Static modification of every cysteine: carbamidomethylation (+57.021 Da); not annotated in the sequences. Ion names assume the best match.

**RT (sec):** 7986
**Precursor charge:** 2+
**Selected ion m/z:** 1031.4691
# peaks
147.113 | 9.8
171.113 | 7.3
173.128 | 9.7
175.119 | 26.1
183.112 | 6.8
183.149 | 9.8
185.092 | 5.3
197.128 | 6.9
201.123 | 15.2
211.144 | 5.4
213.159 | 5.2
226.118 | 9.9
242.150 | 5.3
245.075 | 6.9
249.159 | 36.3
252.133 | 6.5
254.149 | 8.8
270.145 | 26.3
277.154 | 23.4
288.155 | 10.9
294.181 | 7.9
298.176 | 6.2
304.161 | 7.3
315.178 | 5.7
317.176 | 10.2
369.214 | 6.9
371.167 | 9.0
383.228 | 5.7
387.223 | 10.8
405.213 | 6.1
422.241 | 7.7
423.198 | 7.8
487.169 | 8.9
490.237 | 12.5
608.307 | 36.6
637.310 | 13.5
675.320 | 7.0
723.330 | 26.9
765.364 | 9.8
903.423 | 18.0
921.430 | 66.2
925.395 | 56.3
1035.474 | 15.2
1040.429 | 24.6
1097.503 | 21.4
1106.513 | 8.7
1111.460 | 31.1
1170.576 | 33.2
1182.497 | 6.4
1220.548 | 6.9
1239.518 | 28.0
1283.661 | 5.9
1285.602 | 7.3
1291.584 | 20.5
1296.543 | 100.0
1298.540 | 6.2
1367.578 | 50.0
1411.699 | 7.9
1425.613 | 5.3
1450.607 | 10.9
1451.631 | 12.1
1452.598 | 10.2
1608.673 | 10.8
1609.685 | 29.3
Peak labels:
171.113  internal LG
175.119  y1
249.159  a2
277.154  b2
304.161  y2
490.237  y3
637.310  y4
765.364  y5
925.395  y6
1040.429  y7
1111.460  y8
1182.497  y9
1239.518  y10
1296.543  y11
1367.578  y12
1425.613  b14
1450.607  y13-CH4SO
Peptide: YLLGTM[+15.9949]AGGAADCQFWER 90%
Molecular formula: C90H132N24O28S2 | Calculated mass: 2060.9084 Da | Precursor error: +7.4 ppm | Matched intensity: 43% | Backbone bonds with an ion: 13 of 17 | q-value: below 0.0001 | Measured neutral mass: 2060.924 Da | Order not shown by the fragments: Y1-L2, L3-M6

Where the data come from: The sample comes from Schistosoma mansoni. Sample conditions: material: male posterior third (back end); time: adult, 45 days after mouse infection; sex: male. Proteins were digested with trypsin.